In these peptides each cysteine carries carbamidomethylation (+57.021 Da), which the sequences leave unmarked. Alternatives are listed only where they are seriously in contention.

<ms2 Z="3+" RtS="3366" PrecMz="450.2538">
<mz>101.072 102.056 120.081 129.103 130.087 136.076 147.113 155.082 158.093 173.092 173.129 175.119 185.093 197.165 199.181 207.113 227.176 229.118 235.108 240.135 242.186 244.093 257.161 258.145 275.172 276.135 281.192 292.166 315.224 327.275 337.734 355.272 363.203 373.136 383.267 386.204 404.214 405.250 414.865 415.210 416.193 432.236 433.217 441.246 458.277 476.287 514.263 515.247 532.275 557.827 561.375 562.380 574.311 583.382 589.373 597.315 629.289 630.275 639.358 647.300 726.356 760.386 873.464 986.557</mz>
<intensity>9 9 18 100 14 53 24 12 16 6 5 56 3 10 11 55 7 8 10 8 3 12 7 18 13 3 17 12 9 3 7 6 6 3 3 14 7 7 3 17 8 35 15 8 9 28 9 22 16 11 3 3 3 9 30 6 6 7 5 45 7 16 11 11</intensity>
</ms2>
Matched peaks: y1-H2O = 129.10, a2 = 207.11, immonium Y = 136.08, y5 = 647.30, b5 = 589.37, b4 = 476.29, y1 = 147.11, y4-NH3 = 515.25, y2-NH3 = 258.15, y4 = 532.28, y6 = 760.39, y3-H2O = 386.20, y1-NH3 = 130.09, y2 = 275.17, internal DQ = 244.09, internal YK = 292.17, y8 = 986.56, y7 = 873.46, internal LL-CO = 199.18, y9(2+) = 557.83, b2 = 235.11, y4-H2O = 514.26, immonium E = 102.06, immonium Q = 101.07, b4-H2O = 458.28, internal LD = 229.12, internal YKL = 405.25, y2-H2O = 257.16, y3 = 404.21, y5-NH3 = 630.28, internal LL = 227.18, y5-H2O = 629.29, internal KLL = 355.27, b3 = 363.20, y10(2+) = 639.36, internal DQE = 373.14, internal KL = 242.19, a5 = 561.38
Proposed peptides:
1. AYKLLLDQEQK (almost certain, 99%)
Theoretical neutral mass: 1347.7398 Da
Mass error: -0.2 ppm
Matched intensity: 69%
Bond coverage: 10 of 10
Protein match: DnaJ homolog subfamily C member 8 (DNAJC8, O75937)
Protein positions: 106-116
Organism: Homo sapiens
Measured neutral mass: 1347.740 Da

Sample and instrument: The specimen is from Homo sapiens. Sample details: strain: K562; material: cytoplasmic fraction; extract: total protein; method: nanoLC-MS/MS Q Exactive Plus, data-dependent. Digestion protease: trypsin. Fragmentation by HCD.